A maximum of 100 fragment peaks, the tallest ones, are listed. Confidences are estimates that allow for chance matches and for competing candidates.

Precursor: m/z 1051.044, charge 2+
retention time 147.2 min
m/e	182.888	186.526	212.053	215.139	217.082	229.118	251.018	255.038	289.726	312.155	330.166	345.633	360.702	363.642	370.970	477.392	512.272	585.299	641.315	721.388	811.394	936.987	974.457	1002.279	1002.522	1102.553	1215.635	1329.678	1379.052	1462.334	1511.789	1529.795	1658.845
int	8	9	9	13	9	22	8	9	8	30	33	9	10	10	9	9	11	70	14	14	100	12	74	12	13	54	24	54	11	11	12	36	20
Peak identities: {"585.299": "y5", "811.394": "y7 +PE", "974.457": "y8 +Y", "1102.553": "y9 +K", "1215.635": "y10 +L", "1329.678": "y11 +N", "1529.795": "y13 +SL", "1658.845": "y14 +E", "936.987": "y16++ +TL", "229.118": "b2 +LD", "330.166": "b3 +T", "1511.789": "y13-H2O", "312.155": "b3-H2O", "641.315": "b6-H2O", "215.139": "internal TL", "217.082": "internal DT"}
Sequence: LDTLESLNLKYPEPSPER
Probability: 99%
Alternative assignments: none
Modifications: none
Formula: C93H149N23O32
Backbone bonds with an ion: 10 of 17
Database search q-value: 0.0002
From protein: Polyphosphate kinase-2-related domain-containing protein (CT1082, Q8KDG8)
Position in protein: 259-276
Termini: one end was not made by the enzyme

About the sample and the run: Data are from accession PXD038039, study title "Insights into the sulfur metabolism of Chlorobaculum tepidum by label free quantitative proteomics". The sample is from Chlorobaculum tepidum TLS. The sample: material: whole cell lysate; time: 40 hours post incubation. Digestion protease: trypsin. Acquired with HCD fragmentation.